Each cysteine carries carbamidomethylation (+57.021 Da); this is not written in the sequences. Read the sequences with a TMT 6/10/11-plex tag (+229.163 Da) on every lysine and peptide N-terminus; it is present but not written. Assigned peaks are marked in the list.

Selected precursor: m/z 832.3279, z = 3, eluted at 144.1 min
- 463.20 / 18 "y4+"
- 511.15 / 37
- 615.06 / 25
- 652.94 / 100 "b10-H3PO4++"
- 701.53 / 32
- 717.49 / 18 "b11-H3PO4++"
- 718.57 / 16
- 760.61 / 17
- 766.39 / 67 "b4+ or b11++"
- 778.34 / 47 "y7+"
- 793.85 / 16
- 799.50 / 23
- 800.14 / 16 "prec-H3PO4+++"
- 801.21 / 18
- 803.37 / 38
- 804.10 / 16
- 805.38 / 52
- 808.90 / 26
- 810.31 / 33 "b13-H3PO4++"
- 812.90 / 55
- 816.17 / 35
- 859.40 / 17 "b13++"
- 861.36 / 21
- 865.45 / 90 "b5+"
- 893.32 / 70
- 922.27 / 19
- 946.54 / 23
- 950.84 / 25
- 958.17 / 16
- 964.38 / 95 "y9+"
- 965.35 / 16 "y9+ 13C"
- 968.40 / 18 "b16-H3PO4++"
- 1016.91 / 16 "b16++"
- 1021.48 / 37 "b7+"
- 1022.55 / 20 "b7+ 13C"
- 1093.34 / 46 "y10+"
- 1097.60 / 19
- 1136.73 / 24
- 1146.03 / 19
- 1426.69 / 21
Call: DYEEVGVDS[Phospho]VEGEGEEEGEE (90%)
Calculated monoisotopic mass: 2493.9635 Da; Error: -0.7 ppm; Observed mass: 2493.962 Da; Order not fixed by the main ion series: D1-V5, G6-V7, D8-V10, G12-E13, G14-E16, E17-E20

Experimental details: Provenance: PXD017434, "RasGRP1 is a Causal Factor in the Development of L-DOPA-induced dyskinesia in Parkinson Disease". Taxonomy: Mus musculus. Striatum lysed in RIPA, acetone precipitated, reduced/alkylated, trypsin digested, TMT labelled and pooled; phosphopeptides enriched with Fe-NTA; nanoLC on PepMap C18 (240 min gradient), Orbitrap Fusion SPS-MS3. Sample conditions: material: striatum; treatment: L-DOPA; extract: phosphopeptide enrichment (Fe-NTA). Cleavage enzyme: trypsin. MS2 spectra: CID, acquired on Orbitrap Fusion. Fragment m/z values are accurate only to about 0.5.